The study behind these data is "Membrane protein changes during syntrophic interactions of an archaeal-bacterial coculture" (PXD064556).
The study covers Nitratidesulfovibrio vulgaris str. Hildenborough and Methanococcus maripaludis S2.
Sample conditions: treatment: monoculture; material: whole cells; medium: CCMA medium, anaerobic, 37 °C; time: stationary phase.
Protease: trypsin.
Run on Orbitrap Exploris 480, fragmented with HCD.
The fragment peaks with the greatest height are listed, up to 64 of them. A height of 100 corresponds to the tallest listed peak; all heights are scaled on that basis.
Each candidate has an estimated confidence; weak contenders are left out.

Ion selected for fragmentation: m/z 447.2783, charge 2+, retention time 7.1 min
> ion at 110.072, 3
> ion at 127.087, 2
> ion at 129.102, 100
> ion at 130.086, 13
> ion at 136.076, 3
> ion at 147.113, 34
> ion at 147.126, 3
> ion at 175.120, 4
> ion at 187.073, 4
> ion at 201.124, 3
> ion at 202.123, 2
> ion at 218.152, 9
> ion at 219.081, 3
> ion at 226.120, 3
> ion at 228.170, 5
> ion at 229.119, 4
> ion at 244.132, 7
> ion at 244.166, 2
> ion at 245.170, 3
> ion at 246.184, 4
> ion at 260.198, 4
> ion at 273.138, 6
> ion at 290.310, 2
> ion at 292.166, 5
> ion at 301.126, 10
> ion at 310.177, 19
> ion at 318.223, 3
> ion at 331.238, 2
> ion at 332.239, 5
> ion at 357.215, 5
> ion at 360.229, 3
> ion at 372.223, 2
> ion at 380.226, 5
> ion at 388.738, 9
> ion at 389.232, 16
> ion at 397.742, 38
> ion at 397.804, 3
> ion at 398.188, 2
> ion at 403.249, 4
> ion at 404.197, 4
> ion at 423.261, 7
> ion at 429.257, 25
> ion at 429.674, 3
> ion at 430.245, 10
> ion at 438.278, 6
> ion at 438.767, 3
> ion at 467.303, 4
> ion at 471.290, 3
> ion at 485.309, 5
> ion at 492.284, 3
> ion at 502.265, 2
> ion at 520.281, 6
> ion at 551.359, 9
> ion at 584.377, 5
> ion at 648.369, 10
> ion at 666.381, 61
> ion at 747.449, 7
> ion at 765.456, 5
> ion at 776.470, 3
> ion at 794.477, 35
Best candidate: VKDKIYK
Assignment confidence: 99%
Molecular formula: C42H72N10O11
Error: +4.3 ppm
Intensity explained: 71%
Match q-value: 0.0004
Taxon: Methanococcus maripaludis
Stretches of unproven order: none
Fragment assignments:
129.102,y(1)-18
130.086,y(1)-17
136.076,imm Y
147.113,y(1)
228.170,b(2)
292.166,y(2)-18
310.177,y(2)
357.215,internal DKI
372.223,internal KDK
388.738,y(6)-18(2+)
389.232,y(6)-17(2+)
397.742,y(6)(2+)
423.261,y(3)
438.767,precursor-17(2+)
471.290,b(4)
485.309,internal KDKI
520.281,internal DKIY
551.359,y(4)
584.377,b(5)
648.369,y(5)-18
666.381,y(5)
747.449,b(6)
776.470,y(6)-18
794.477,y(6)